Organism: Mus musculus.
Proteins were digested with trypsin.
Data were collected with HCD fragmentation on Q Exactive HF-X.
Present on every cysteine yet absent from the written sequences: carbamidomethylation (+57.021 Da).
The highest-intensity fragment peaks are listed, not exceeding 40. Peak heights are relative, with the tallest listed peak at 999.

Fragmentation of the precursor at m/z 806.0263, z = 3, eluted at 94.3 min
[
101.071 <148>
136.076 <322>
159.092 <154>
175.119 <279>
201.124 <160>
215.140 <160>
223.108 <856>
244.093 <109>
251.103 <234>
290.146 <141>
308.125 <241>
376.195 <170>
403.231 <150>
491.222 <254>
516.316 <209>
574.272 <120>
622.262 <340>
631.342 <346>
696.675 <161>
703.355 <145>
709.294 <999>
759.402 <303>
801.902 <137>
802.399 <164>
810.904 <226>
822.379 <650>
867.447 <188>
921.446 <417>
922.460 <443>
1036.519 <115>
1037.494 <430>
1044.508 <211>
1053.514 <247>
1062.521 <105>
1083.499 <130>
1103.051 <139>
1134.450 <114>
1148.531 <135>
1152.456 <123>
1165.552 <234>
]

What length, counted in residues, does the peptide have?
Residues: 20.

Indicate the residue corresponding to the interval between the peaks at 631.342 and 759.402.
Difference 128.060, in line with glutamine (Q) (residue mass 128.059).

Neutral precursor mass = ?
2415.057 Da. Working: subtract the proton mass 1.00728 from the m/z, then multiply by 3.

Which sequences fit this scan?
SYGMWAHSMTVQDYQDLIDR (confidence 0.99)

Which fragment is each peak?
101.071 imm(Q)
136.076 imm(Y)
159.092 imm(W)
175.119 y1
201.124 TV internal
223.108 a2
244.093 QD internal
251.103 b2
290.146 y2
308.125 b3
403.231 y3
516.316 y4
574.272 y9-H2O++
631.342 y5
759.402 y6
922.460 y7
1037.494 y8
1083.499 y18++
1134.450 b10-H2O
1148.531 y9-NH3
1152.456 b10
1165.552 y9

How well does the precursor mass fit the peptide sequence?
The theoretical m/z is 806.0281, which gives an error of -2.2 ppm.

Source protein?
Arginyl-tRNA--protein transferase 1 (Ate1, Q9Z2A5), residues 34 to 53.

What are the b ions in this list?
b2, b3 and b10.